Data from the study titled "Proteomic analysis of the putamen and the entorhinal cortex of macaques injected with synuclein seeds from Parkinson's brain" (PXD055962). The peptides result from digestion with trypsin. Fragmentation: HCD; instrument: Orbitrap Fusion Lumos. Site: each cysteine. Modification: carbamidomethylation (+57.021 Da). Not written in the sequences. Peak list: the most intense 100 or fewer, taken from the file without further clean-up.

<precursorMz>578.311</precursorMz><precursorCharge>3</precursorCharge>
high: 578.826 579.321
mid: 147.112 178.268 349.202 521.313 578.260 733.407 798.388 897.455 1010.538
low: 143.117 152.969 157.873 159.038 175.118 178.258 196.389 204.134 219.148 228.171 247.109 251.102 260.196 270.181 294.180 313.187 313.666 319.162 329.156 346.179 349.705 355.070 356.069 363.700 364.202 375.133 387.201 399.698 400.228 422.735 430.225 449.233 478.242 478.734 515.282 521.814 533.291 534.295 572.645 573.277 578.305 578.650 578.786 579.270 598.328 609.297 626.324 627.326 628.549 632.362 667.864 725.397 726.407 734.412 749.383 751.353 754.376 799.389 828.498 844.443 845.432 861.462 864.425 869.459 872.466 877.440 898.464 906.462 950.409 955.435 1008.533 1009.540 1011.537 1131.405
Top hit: RKDPEVFQTVSEGLK 0.99
Calculated monoisotopic mass: 1731.9155 Da | From protein: EH domain containing 3 (EHD3, A0A096MQ79) | Neutral mass: 1731.911 Da | Residues whose order the peaks leave open: R1-D3, P4-E5, S11-G13
Peak identities: 733.41 [y(7)], 147.11 [y(1)], 260.20 [y(2)], 861.46 [y(8)], 533.29 [y(5)], 734.41 [y(7) 13C], 626.32 [b(5)], 1008.53 [y(9)], 844.44 [y(8)-NH3], 632.36 [y(6)], 400.23 [b(3)], 534.30 [y(5) 13C], 313.67 [b(5)++], 627.33 [b(5) 13C], 725.40 [b(6)], 609.30 [b(5)-NH3], 1009.54 [y(9) 13C], 515.28 [y(5)-H2O], 598.33 [a(5)], 872.47 [b(7)], 726.41 [b(6) 13C]